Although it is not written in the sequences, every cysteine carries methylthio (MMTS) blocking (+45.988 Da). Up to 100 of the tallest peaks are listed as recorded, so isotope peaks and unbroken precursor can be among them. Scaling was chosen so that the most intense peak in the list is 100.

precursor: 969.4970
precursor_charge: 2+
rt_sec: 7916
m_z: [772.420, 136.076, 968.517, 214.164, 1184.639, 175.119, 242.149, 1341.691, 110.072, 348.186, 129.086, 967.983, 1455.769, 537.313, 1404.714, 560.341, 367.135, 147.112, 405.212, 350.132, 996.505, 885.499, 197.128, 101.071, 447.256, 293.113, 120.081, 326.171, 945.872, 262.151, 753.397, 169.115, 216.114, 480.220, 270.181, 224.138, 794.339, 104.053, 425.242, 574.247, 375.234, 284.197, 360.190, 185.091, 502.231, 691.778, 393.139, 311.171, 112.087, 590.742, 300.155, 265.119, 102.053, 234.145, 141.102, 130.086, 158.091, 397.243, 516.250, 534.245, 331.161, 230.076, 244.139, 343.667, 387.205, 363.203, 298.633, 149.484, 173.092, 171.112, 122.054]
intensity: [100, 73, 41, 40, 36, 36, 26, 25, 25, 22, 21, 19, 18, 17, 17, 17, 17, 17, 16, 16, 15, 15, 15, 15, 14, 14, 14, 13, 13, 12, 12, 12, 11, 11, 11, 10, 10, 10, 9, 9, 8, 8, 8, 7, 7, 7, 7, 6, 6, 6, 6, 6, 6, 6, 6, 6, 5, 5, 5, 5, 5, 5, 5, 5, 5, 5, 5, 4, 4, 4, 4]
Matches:
- QLYEGYGIEIPDIVNSK (99%)
Molecular formula: C88H136N20O29
Calculated monoisotopic mass: 1936.9782 Da
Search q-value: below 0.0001
From protein: Translation machinery-associated protein 16 (TMA16, E1BVH6)
Position in protein: 122-138
Precursor neutral mass: 1936.979 Da
Ion assignments:
147.112 → y1
234.145 → y2
348.186 → y3
447.256 → y4
560.341 → y5
772.420 → y7
885.499 → y8
1184.639 → y11
1404.714 → y13
242.149 → b2
405.212 → b3
534.245 → b4
130.086 → y1-NH3
331.161 → y3-NH3
224.138 → b2-H2O
387.205 → b3-H2O
516.250 → b4-H2O
574.247 → b5-NH3
794.339 → b7-NH3
101.071 → a1
171.112 → internal GI
265.119 → internal YE-CO
293.113 → internal YE
300.155 → internal GIE
326.171 → internal IPD
350.132 → internal YEG
136.076 → immonium Y

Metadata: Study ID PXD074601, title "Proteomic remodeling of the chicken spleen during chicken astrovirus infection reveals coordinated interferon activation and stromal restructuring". Sample origin: Gallus gallus. Spleen homogenized in SDS buffer, FASP digestion with trypsin/LysC after TCEP reduction and MMTS alkylation; nanoAcquity UPLC RP-18 160 min gradient, Q Exactive, data-dependent top-12 MS/MS, label-free quantification. The sample: strain: specific-pathogen-free White Leghorn; material: spleen; time: 4 days post-infection. The sample was digested using trypsin. Recorded on Q Exactive.